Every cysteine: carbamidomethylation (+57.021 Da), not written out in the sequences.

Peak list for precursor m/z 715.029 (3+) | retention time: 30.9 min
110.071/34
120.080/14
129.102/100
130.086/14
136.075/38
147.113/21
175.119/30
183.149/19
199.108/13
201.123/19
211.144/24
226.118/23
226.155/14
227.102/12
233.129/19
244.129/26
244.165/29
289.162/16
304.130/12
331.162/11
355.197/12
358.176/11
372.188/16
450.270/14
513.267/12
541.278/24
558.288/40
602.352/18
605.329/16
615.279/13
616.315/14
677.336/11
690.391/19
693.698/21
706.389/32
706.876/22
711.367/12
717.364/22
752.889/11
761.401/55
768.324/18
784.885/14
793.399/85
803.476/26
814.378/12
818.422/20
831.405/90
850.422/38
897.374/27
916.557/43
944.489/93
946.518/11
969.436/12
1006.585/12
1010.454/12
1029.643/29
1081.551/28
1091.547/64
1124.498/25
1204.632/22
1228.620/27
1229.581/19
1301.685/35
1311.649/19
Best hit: LSDKNPIM[Oxidation]FHLNTNNVNR (near certain)
Chemical formula: C91H147N29O29S | Monoisotopic mass: 2142.0640 Da | Bonds covered: 12 of 17 | Precursor neutral mass: 2142.065 Da | Order not shown by the fragments: D3-K4, P6-M8, N14-V16
Labelled peaks: 110.07 -> imm H | 120.08 -> imm F | 175.12 -> y1 | 201.12 -> b2 | 289.16 -> y2 | 331.16 -> int(SDK) | 541.28 -> y9^2 | 558.29 -> b5 | 616.32 -> y5 | 677.34 -> y17^3 | 693.70 -> precursor-CH4SO^3 | 717.36 -> y6 | 761.40 -> y13-CH4SO^2 | 784.89 -> y13-NH3^2 | 793.40 -> y13^2 | 814.38 -> y7-NH3 | 818.42 -> y14-CH4SO^2 | 831.41 -> y7 | 850.42 -> y14^2 | 944.49 -> y8 | 1081.55 -> y9 | 1228.62 -> y10 | 1311.65 -> y11-CH4SO

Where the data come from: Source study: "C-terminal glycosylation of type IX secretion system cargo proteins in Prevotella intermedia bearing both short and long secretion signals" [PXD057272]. This one is from Prevotella intermedia ATCC 25611 = DSM 20706. Sample conditions: strain: ATCC 25611; medium: brain-heart infusion and tryptic soy broth with hemin, vitamin K and cysteine; time: 24 h growth. Protein cleavage by trypsin. Run on Orbitrap Fusion Lumos.